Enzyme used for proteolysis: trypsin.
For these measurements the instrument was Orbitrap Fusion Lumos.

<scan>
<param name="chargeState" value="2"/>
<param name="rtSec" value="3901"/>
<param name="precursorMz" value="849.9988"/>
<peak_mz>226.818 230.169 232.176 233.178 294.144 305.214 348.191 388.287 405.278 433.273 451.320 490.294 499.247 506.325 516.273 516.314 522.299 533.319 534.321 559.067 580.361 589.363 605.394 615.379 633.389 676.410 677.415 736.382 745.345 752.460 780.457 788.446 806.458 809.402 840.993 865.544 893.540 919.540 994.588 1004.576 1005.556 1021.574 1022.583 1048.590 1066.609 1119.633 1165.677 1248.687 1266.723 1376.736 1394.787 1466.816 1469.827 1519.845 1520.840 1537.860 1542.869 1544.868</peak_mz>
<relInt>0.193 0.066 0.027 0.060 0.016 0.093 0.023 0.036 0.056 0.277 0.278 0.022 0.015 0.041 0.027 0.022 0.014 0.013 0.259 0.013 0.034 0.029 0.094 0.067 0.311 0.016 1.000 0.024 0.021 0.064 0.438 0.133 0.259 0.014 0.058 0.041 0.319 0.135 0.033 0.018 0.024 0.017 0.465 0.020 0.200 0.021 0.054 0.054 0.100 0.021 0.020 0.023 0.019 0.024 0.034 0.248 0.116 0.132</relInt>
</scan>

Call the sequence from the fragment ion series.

Given a precursor m/z of 849.9988 and a charge of 2+, the neutral mass equals 1697.983 Da.

Reading from the C-terminal end, the y series starts at water plus a proton (19.018):
y1 451.320: +432.302 = K(+304.21)
y2 580.361: +129.041 = E
y3 677.415: +97.054 = P
y4 806.458: +129.043 = E
y5 919.540: +113.082 = L/I
y6 1066.609: +147.069 = F
y7 1165.677: +99.068 = V
y8 1266.723: +101.046 = T
Last y ion to whole peptide (MH+): 432.27 = Q with the terminal +304.21

b series, N-terminal residue first, counted from a proton (1.007):
b1 433.273: +432.266 = Q with the terminal +304.21
b2 534.321: +101.048 = T
b3 633.389: +99.068 = V
b4 780.457: +147.068 = F
b5 893.540: +113.083 = L/I
b6 1022.583: +129.043 = E
b7 1119.633: +97.050 = P
b8 1248.687: +129.054 = E
How far from the last b ion to MH+ minus water? 432.29 = K(+304.21)

Record: peptide (tmtpro)-QTVFIEPEK(tmtpro), matched; mass 1697.985 Da, calculated. Note that the steps do not separate L from I.

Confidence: 0.99
Ions assigned:
intact tag 305.21
int. TVF 348.19
a1+ 405.28
b1+ 433.27
y1+ 451.32
a2+ 506.33
b2-H2O+ 516.31
b2+ 534.32
y2+ 580.36
a3+ 605.39
b3-H2O+ 615.38
b3+ 633.39
y3+ 677.42
a4+ 752.46
b4+ 780.46
y4-H2O+ 788.45
y4+ 806.46
p-H2O++ 840.99
a5+ 865.54
b5+ 893.54
y5+ 919.54
a6+ 994.59
b6-H2O+ 1004.58
b6-NH3+ 1005.56
b6+ 1022.58
y6-H2O+ 1048.59
y6+ 1066.61
b7+ 1119.63
y7+ 1165.68
b8+ 1248.69
y8+ 1266.72